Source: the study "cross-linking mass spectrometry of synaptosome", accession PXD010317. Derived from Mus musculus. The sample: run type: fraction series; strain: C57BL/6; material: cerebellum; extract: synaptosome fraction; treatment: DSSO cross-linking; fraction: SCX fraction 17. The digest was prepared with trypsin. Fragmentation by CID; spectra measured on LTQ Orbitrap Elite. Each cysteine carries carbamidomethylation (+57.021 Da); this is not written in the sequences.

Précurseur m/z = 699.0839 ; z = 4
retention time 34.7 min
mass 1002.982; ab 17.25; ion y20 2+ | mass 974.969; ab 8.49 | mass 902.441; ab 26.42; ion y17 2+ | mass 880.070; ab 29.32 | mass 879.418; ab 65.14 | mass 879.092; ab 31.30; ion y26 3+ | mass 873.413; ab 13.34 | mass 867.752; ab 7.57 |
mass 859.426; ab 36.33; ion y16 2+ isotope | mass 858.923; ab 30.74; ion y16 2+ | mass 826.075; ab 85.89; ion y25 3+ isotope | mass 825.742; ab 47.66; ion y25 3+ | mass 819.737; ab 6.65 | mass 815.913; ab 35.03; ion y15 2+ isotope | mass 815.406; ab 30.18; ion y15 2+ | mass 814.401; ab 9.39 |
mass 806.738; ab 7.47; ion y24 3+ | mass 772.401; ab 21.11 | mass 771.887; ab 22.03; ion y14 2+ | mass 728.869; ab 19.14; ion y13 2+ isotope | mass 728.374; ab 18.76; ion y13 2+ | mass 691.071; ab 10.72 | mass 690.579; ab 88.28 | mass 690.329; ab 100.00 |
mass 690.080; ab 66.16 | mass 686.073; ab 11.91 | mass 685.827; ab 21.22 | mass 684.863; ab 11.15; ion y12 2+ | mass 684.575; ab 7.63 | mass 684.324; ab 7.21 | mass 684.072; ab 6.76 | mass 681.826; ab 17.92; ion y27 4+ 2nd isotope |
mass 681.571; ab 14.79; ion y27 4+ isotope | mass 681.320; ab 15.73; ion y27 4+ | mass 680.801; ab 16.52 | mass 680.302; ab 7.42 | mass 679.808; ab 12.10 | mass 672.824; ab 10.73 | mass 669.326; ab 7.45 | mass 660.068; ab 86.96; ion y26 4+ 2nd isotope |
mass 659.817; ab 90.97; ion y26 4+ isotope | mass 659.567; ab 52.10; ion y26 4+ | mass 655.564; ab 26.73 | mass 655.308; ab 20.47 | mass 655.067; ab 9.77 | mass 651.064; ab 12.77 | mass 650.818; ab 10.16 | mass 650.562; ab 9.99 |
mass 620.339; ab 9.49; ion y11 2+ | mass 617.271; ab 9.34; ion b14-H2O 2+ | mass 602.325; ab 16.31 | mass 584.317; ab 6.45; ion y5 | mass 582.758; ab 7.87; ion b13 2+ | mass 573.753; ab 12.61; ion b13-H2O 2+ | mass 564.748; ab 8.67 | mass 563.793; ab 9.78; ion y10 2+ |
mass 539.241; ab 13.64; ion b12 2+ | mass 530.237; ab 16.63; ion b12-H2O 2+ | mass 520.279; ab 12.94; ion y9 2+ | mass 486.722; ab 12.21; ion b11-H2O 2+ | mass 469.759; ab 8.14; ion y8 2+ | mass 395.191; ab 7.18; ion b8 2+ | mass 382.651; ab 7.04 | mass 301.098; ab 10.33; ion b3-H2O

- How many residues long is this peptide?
  28 residues long.

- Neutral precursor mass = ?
  Result 2792.306 Da; calc: (m/z − 1.00728) × 4.

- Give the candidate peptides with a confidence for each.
  ASCGGRVTGGSSSSSSELSTPEKPPSQR [0.99]